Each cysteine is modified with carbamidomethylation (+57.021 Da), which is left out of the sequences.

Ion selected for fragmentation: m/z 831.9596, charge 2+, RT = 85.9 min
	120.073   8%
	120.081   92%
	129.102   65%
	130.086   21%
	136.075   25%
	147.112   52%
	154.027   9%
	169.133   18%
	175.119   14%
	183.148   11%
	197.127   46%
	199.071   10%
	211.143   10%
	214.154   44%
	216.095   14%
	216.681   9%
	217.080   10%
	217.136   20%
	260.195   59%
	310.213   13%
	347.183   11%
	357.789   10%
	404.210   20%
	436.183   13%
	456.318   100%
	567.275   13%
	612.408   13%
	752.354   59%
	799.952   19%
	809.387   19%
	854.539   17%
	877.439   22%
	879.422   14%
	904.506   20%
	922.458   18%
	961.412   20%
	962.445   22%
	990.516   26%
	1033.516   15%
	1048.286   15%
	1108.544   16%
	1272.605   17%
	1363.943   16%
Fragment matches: 456.318 [y4+], 129.102 [y1-H2O+], 260.195 [y2+], 147.112 [y1+], 136.075 [immonium Y], 130.086 [y1-NH3+], 809.387 [b6+], 922.458 [b7+], 854.539 [y8+], 1108.544 [b9+], 1033.516 [b8-H2O+], 310.213 [internal PVL], 612.408 [y6+]
Likeliest peptide: KM(ox)YEQLIEGVPVLK 99%
Molecular formula: C76H127N17O22S
Error: -1.0 ppm
Share of listed intensity explained: 41%
Observed mass: 1661.905 Da
Residues the ladder does not order: K1-L6, P11-V12

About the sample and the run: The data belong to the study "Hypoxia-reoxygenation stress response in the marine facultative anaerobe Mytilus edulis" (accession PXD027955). The specimen is from Mytilus edulis. Protein digestion was performed with trypsin. Analysis was carried out on Q Exactive.